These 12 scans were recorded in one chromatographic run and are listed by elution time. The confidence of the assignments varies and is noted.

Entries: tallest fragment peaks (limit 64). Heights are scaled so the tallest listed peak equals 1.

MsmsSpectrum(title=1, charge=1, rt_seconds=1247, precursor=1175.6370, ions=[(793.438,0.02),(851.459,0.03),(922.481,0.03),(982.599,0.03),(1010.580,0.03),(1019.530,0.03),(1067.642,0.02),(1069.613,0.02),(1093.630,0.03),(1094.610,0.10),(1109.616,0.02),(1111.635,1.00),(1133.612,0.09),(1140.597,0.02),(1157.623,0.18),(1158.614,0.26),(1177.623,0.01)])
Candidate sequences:
1. RPERVKPFM[Oxidation] | very high
Marked peaks: y6 (793.438); y7 (922.481); a8 (982.599); b8 (1010.580); y8 (1019.530); precursor-CH4SO (1111.635); precursor-H2O (1157.623); precursor-NH3 (1158.614)

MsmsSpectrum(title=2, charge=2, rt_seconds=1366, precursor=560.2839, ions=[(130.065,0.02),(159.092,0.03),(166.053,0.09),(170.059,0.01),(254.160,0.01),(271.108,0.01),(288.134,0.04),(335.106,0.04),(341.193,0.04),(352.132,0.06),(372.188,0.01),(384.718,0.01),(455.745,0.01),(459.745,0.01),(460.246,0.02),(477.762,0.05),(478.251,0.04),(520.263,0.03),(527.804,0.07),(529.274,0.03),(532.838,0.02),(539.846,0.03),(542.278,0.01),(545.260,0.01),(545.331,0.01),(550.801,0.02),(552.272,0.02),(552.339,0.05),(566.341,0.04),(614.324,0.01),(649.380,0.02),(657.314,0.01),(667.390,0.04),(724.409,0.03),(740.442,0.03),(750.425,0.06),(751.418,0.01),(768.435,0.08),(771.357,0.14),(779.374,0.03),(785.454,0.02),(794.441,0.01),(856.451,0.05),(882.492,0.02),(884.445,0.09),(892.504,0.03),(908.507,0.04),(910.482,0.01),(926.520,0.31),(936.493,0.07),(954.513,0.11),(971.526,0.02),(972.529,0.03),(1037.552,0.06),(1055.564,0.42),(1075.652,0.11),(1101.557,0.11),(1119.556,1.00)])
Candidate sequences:
1. SPRPKTTWM[Oxidation] | very high
Marked peaks: immonium W (159.092); y1 (166.053); y2-CH4SO (288.134); b3 (341.193); y2 (352.132); b7++ (384.718); b8++ (477.762); b5 (566.341); b6-H2O (649.380); b6 (667.390); a7 (740.442); b7-H2O (750.425); b7 (768.435); y6 (779.374); a8 (926.520); b8 (954.513); precursor (1119.556)

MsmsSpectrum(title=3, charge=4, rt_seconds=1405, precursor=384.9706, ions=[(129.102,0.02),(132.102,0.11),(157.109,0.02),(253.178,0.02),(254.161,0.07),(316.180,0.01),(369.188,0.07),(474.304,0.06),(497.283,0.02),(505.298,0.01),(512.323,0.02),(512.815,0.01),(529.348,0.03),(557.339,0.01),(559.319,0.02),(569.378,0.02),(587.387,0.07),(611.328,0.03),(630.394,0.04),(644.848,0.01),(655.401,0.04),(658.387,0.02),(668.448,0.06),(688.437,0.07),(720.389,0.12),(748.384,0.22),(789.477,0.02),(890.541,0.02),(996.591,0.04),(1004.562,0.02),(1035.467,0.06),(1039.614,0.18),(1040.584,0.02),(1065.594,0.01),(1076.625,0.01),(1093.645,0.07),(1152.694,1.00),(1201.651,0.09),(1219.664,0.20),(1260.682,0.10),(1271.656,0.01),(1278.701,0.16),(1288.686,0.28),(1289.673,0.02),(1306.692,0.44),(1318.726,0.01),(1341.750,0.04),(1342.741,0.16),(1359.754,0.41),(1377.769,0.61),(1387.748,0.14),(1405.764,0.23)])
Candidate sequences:
1. RPDKNHTTIRSVL | very high
Marked peaks: y1 (132.102); b2 (254.161); b3 (369.188); y4 (474.304); b4 (497.283); y5-H2O (569.378); y5 (587.387); b5 (611.328); b11-H2O++ (644.848); y6 (688.437); a6 (720.389); b6 (748.384); y7 (789.477); y9 (1040.584); b10-H2O (1201.651); b10 (1219.664); a11 (1278.701); b11-H2O (1288.686); b11-NH3 (1289.673); b11 (1306.692); a12 (1377.769); b12-H2O (1387.748); b12 (1405.764)

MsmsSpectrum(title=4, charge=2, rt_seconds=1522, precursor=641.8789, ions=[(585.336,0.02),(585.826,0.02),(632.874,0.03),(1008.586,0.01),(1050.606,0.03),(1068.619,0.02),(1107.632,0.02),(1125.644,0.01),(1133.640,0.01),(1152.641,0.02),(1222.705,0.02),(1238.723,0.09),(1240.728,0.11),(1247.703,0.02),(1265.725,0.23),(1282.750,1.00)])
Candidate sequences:
1. APQVWRRRTL | low
Marked peaks: precursor-H2O++ (632.874); b8 (1050.606); b9-H2O (1133.640); precursor (1282.750)

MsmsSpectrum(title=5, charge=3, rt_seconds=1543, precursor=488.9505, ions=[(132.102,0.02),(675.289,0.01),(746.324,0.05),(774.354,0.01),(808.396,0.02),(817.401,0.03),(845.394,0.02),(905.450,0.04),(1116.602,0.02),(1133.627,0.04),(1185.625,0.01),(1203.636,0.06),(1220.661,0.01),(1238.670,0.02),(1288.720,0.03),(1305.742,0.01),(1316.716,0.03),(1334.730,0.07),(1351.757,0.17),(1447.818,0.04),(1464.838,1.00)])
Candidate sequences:
1. LPRRPQNRDSIL | high
Marked peaks: y1 (132.102); b9-NH3 (1116.602); b9 (1133.627); b10-NH3 (1203.636); b10 (1220.661); b11-NH3 (1316.716); y11-NH3 (1334.730); y11 (1351.757); precursor (1464.838)

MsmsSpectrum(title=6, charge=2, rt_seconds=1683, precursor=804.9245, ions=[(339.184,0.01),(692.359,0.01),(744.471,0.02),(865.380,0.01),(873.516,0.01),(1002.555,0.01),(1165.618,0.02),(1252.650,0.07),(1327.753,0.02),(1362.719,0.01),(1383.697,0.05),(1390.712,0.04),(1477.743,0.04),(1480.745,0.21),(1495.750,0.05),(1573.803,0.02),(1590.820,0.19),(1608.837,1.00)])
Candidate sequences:
1. KPMSYEEKRQLSL | very high
Marked peaks: b3-H2O (339.184); y6 (744.471); b7 (865.380); y7 (873.516); y8 (1002.555); y9 (1165.618); y10 (1252.650); a11 (1362.719); y11 (1383.697); b11 (1390.712); b12 (1477.743); y12 (1480.745); precursor (1608.837)

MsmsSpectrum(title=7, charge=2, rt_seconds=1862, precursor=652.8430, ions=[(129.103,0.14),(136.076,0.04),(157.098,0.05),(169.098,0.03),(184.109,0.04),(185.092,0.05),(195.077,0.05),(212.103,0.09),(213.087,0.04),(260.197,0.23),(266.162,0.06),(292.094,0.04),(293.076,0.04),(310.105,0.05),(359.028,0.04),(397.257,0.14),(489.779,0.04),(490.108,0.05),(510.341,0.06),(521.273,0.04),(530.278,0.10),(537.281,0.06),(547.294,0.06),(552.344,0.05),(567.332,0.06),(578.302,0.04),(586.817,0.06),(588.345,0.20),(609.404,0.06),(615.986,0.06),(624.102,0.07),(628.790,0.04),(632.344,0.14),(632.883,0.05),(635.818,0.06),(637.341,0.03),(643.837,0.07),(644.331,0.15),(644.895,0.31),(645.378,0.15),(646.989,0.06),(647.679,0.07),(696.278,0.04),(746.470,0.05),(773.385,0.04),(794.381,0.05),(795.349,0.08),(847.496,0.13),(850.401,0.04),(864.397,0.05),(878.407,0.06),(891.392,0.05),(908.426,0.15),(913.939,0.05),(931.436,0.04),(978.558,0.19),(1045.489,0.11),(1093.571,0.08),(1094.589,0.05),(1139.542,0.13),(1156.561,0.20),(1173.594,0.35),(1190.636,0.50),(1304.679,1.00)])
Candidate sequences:
1. NPDMTHVIHKL | very high
Marked peaks: a2 (184.109); internal PD-CO (185.092); b2-NH3 (195.077); b2 (212.103); internal PD (213.087); y2 (260.197); internal HK (266.162); b3-NH3 (310.105); y3 (397.257); y8++ (489.779); y4 (510.341); y9++ (547.294); y10-H2O++ (586.817); y5 (609.404); precursor-H2O++ (643.837); precursor-NH3++ (644.331); b6 (696.278); y6 (746.470); b7 (795.349); b8-NH3 (891.392); b8 (908.426); y8 (978.558); b9 (1045.489); y9 (1093.571); b10-NH3 (1156.561); b10 (1173.594); y10 (1190.636); precursor (1304.679)

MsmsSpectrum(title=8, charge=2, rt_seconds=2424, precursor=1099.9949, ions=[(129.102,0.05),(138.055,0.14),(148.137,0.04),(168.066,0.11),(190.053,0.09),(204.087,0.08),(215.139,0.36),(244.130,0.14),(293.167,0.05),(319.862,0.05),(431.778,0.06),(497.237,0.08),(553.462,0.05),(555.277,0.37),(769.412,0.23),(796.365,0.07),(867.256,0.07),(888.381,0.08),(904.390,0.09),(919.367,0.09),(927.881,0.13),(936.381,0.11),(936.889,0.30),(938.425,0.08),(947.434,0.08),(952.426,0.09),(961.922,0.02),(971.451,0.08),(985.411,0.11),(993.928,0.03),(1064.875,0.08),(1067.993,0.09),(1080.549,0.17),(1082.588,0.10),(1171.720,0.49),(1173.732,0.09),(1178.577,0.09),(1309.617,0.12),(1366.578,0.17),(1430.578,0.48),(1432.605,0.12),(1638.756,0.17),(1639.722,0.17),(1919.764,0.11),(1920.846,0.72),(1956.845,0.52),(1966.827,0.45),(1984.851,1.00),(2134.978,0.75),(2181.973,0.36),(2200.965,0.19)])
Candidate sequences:
1. [Acetyl]-M[Oxidation]DKQNSQMNASHPETNLPV | high
Marked peaks: b1 (190.053); y2 (215.139); b4-CH4SO (497.237); internal PETNL (555.277); y7 (769.412); b16-NH3++ (927.881); b16++ (936.381); precursor-CH4SO++ (1067.993); y11 (1178.577); y12 (1309.617); b12-CH4SO (1366.578); b12 (1430.578); y15 (1638.756); b17-CH4SO (1920.846); a17 (1956.845); b17-H2O (1966.827); b17 (1984.851)

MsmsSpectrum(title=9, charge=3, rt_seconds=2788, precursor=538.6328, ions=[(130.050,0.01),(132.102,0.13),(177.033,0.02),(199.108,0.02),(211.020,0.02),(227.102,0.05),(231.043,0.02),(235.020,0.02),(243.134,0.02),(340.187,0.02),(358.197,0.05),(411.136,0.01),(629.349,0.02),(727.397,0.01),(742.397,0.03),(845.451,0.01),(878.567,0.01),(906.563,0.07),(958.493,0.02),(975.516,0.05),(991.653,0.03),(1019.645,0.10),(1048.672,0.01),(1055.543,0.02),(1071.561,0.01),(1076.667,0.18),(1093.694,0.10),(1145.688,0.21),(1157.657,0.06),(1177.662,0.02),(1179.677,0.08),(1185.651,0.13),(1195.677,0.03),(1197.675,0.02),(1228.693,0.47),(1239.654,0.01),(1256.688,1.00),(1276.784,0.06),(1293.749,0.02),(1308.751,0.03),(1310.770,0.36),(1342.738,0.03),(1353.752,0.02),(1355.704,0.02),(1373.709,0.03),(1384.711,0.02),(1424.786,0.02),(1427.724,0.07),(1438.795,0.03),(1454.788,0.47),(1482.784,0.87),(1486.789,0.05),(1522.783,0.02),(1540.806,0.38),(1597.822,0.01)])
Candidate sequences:
1. SPRAPFYRPLAPEL | high
Marked peaks: y1 (132.102); internal PE-CO (199.108); internal PE (227.102); y2-H2O (243.134); y3-H2O (340.187); y3 (358.197); b8-NH3 (958.493); b8 (975.516); b9-NH3 (1055.543); a10 (1157.657); b10 (1185.651); a11 (1228.693); b11-NH3 (1239.654); b11 (1256.688); b12 (1353.752); a13 (1454.788); b13 (1482.784)

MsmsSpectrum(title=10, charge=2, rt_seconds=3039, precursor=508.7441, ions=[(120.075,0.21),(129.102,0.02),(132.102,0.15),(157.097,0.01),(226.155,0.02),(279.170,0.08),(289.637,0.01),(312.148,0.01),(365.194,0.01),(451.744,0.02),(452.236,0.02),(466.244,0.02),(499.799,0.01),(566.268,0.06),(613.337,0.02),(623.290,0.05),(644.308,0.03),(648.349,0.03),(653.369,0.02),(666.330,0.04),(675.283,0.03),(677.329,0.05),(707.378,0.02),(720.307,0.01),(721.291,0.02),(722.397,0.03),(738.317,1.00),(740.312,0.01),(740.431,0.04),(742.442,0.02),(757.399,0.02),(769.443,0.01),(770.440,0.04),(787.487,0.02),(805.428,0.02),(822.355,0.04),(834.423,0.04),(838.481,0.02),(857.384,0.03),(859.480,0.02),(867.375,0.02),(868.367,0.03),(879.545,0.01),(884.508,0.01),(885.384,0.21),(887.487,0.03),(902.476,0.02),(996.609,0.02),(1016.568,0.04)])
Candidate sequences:
1. [Gln->pyro-Glu]-QPRSNGDFL | very high
Marked peaks: y1 (132.102); y2 (279.170); b6++ (312.148); b3 (365.194); b5 (566.268); b6 (623.290); b7-H2O (720.307); b7-NH3 (721.291); b7 (738.317); a8 (857.384); b8-H2O (867.375); b8-NH3 (868.367); b8 (885.384)

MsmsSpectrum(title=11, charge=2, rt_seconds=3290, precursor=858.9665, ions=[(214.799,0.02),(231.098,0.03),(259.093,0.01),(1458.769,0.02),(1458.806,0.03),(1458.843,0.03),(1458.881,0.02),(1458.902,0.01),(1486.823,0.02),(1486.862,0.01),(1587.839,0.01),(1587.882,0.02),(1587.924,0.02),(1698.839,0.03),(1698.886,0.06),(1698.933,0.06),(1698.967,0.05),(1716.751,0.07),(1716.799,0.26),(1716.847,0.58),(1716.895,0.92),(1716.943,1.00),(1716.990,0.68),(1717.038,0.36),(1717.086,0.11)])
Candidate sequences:
1. EEIVRYLRSVQLPD | low
Marked peaks: y2 (231.098); b2 (259.093); y12 (1458.843); b12 (1486.823); y13 (1587.882)

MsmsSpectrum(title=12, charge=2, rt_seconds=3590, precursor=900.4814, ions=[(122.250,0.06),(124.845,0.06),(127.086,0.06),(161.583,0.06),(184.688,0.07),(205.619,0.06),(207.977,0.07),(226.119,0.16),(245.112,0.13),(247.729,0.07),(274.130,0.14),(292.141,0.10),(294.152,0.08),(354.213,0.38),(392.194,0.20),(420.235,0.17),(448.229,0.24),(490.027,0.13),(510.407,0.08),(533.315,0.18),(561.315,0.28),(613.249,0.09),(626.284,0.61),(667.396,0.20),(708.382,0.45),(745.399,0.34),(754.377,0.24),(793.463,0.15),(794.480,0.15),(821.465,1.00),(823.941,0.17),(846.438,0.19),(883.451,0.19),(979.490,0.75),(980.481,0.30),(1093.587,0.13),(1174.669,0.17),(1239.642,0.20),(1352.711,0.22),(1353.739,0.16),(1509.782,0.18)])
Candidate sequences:
1. GPHGVLFLPQKPFFTD | high
Marked peaks: a2 (127.086); internal PQ (226.119); b3-H2O (274.130); b3 (292.141); internal PQK (354.213); internal PFF (392.194); a5 (420.235); b5 (448.229); a6 (533.315); b6 (561.315); y5 (626.284); b7 (708.382); internal PQKPFF (745.399); y6 (754.377); b8 (821.465); y8 (979.490); b11 (1174.669); y10 (1239.642); y11 (1352.711)

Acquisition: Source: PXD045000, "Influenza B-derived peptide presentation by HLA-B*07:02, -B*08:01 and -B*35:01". Organism of origin: Homo sapiens. Sample details: strain: C1R.B*07:02; material: B-lymphoblastoid cells; genotype: transfected with HLA-B*07:02; treatment: uninfected; extract: HLA class I peptides immunopurified with W6/32 antibody; fraction: pool 5. The peptides went into the measurement without being digested by a protease. Note that the instrument was Q Exactive.